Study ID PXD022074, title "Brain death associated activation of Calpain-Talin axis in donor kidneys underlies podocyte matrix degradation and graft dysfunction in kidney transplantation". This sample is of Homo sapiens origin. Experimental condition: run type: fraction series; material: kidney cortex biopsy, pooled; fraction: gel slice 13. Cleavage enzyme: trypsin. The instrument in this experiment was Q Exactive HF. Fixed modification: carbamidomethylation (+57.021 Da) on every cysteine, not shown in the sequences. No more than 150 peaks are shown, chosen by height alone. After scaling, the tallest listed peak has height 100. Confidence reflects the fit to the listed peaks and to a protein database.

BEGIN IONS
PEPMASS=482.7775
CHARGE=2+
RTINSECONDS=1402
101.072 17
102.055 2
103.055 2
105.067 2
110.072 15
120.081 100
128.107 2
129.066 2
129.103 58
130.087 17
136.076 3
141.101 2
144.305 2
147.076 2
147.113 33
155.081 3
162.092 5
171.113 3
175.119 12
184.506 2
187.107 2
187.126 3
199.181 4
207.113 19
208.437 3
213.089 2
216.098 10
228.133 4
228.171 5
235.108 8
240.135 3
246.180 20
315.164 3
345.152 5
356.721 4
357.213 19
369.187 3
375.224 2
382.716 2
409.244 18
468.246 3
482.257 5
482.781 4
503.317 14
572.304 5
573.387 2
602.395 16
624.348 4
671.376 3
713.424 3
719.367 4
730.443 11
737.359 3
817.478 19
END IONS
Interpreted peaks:
mz,ion
120.08,F immonium
129.10,y1-H2O
147.11,y1
246.18,y2
357.21,y3-H2O
817.48,y7
207.11,a2
409.24,y7 2+
130.09,y1-NH3
101.07,Q immonium
602.40,y5
503.32,y4
730.44,y6
216.10,int(SQ)
235.11,b2
345.15,b3-H2O
228.17,y2-H2O
719.37,b6
356.72,y6-H2O 2+
228.13,int(QV)
482.78,parent 2+
315.16,int(SQV)
713.42,y6-NH3
102.06,E immonium
375.22,y3
Possible peptides:
1) FSQVKEVK, 99%
PTMs: none | Bond coverage: 7 of 7 | Taxon: Homo sapiens | Residues whose order the peaks leave open: none